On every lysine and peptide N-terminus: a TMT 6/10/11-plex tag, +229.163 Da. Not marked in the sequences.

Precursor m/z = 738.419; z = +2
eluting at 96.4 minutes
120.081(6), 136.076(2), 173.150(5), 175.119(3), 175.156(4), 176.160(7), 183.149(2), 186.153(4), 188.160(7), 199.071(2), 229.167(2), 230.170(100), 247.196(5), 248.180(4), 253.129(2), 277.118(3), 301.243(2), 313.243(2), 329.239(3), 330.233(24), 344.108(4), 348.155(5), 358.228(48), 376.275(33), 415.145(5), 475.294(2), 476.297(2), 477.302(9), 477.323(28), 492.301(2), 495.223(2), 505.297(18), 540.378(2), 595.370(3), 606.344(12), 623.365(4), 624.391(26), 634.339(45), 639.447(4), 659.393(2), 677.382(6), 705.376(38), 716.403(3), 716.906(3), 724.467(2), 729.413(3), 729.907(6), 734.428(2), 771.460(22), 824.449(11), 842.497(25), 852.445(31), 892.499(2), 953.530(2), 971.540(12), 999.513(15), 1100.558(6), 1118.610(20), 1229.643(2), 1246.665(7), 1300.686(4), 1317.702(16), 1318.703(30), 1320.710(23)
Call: QFEAFFTK
How sure: confident
Alternative assignments: none in contention
Share of listed intensity explained: 75% | Bonds covered: 7 of 7 | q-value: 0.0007 | Source protein: Mitochondrial proton/calcium exchanger protein (Letm1, P91927) | Organism: Drosophila melanogaster | Order not shown by the fragments: none
Peak assignments: 120.081 is F immonium | 230.170 is whole tag | 277.118 is FE internal | 330.233 is a1 | 348.155 is FEA internal | 358.228 is b1 | 376.275 is y1 | 477.302 is a2 | 477.323 is y2 | 495.223 is FEAF internal | 505.297 is b2 | 606.344 is a3 | 624.391 is y3 | 634.339 is b3 | 677.382 is a4 | 705.376 is b4 | 729.413 is p-18^2+ | 729.907 is p-17^2+ | 771.460 is y4 | 824.449 is a5 | 842.497 is y5 | 852.445 is b5 | 953.530 is y6-18 | 971.540 is y6 | 999.513 is b6 | 1100.558 is b7 | 1118.610 is y7

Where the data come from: Organism: Drosophila melanogaster. Recorded for this sample: run type: fraction series; strain: w1118; material: thorax (skeletal muscle), male; mixed conditions: age 1 week and 8 weeks; fraction: 7. Digestion of the proteins employed trypsin. Measured on Orbitrap Fusion (HCD).